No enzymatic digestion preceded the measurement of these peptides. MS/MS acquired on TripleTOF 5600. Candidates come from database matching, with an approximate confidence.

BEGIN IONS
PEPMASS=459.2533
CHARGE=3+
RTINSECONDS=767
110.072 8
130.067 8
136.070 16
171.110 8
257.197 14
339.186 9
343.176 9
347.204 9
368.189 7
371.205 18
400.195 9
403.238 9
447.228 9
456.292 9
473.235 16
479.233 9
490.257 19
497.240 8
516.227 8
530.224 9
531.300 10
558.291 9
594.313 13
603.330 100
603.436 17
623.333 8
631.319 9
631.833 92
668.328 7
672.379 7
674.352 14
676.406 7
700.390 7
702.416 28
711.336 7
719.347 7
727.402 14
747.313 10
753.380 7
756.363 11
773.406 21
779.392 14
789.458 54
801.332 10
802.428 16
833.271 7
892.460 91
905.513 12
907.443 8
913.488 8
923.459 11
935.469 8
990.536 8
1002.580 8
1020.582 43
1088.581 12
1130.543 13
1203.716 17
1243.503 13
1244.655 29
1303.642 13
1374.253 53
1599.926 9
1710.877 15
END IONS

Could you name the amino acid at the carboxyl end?
L/I, that is, leucine or isoleucine.

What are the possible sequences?
LGGQKCSVIRDSL (prob. 0.99)

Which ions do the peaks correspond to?
y4 = 490.26 | y5 +I = 603.33 | y6 +V = 702.42 | y7 +S = 789.46 | y8 +C = 892.46 | y9 +K = 1020.58 | y12²⁺ +GGQ = 631.83 | b2 +LG = 171.11 | b7 = 674.35 | b8 +V = 773.41 | b12 = 1244.66 | y4-NH3 = 473.24 | y9-H2O = 1002.58 | y11-H2O²⁺ = 594.31 | y12-NH3²⁺ = 623.33 | b8-NH3 = 756.36 | int. GGQK = 371.21 | int. SVIR = 456.29

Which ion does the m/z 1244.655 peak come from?
The peak at m/z 1244.655 comes from b12, that is, the first 12 residues (LGGQKCSVIRDS), charge 1+.

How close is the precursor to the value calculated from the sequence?
From the calculated m/z, 459.2503, an error of +6.6 ppm follows.